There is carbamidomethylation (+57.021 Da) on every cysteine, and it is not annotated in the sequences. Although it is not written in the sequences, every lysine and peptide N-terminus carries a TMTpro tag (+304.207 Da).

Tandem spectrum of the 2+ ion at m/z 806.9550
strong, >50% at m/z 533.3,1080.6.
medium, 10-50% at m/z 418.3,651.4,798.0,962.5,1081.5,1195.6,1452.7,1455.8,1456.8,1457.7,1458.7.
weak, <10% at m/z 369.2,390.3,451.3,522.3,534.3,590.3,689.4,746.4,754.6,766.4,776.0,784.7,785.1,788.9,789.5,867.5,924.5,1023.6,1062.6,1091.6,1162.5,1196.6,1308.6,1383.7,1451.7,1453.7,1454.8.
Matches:
#1 LDGVGTDEAK: 99%
Molecular formula: C57[13C]14H119N13[15N]4O24
Calculated mass: 1611.8965 Da
Intensity explained: 76%
Cleavages seen: 9 of 9
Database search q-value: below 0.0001
Precursor neutral mass: 1611.895 Da
Order taken from the database: none
Peak identities: 390.3 = a1; 418.3 = b1; 451.3 = y1; 522.3 = y2; 533.3 = b2; 534.3 = b2 iso1; 590.3 = b3; 651.4 = y3; 689.4 = b4; 746.4 = b5; 766.4 = y4; 798.0 = prec-H2O 2+; 867.5 = y5; 924.5 = y6; 962.5 = b7; 1023.6 = y7; 1062.6 = y8-H2O; 1080.6 = y8; 1081.5 = y8 iso1; 1091.6 = b8; 1162.5 = b9; 1195.6 = y9; 1196.6 = y9 iso1

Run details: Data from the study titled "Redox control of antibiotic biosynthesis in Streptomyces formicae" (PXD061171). Sample: Streptomyces formicae. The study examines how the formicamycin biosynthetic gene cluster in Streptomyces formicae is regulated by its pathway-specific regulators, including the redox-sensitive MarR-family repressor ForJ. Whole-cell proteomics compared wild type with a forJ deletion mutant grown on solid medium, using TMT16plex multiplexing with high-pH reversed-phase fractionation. Proteins were subjected to digestion with trypsin. Spectra were acquired by CID fragmentation; the instrument was Orbitrap Eclipse. Expect fragment mass errors of up to 0.5 m/z.